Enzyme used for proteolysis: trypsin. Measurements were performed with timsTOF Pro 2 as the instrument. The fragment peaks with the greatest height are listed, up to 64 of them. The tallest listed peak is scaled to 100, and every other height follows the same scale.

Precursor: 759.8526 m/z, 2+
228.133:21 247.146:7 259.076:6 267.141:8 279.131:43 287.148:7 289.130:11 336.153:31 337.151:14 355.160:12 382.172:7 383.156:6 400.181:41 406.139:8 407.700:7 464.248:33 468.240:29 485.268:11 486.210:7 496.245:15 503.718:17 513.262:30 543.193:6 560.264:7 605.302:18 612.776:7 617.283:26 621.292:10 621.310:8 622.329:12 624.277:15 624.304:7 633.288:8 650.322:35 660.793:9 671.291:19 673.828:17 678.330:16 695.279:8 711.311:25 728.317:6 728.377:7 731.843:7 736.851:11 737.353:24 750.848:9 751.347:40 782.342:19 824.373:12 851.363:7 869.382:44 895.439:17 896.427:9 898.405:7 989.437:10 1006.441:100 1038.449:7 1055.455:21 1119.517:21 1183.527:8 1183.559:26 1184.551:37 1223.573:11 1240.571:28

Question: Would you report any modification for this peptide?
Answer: Yes, report carbamidomethylation on C10.

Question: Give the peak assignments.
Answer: 279.131 -> y2 +PY; 336.153 -> y3 +G; 464.248 -> y4 +K; 624.277 -> y5 +C[Carbamidomethyl]; 711.311 -> y6 +S; 782.342 -> y7 +A; 869.382 -> y8 +S; 1006.441 -> y9 +H; 503.718 -> y9²⁺; 1119.517 -> y10 +I; 560.264 -> y10²⁺; 617.283 -> y11²⁺ +N; 673.828 -> y12²⁺ +L; 400.181 -> b4; 513.262 -> b5 +I; 650.322 -> b6 +H; 737.353 -> b7 +S; 1055.455 -> b10 +ASC[Carbamidomethyl]; 1183.559 -> b11 +K; 1240.571 -> b12 +G; 851.363 -> y8-H2O; 382.172 -> b4-H2O; 383.156 -> b4-NH3; 496.245 -> b5-NH3; 633.288 -> b6-NH3; 660.793 -> b13-NH3²⁺; 485.268 -> a5; 622.329 -> a6; 750.848 -> p-H2O²⁺; 751.347 -> p-NH3²⁺; 228.133 -> internal LN; 289.130 -> internal C[Carbamidomethyl]K; 406.139 -> internal SASC[Carbamidomethyl]

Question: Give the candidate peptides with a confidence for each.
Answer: GDLNIHSASC[Carbamidomethyl]KGPY
Reliability: 99%

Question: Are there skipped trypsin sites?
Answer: Yes: after K11 (1 in all).

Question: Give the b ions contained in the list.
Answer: b4, b5, b6, b7, b10, b11 and b12.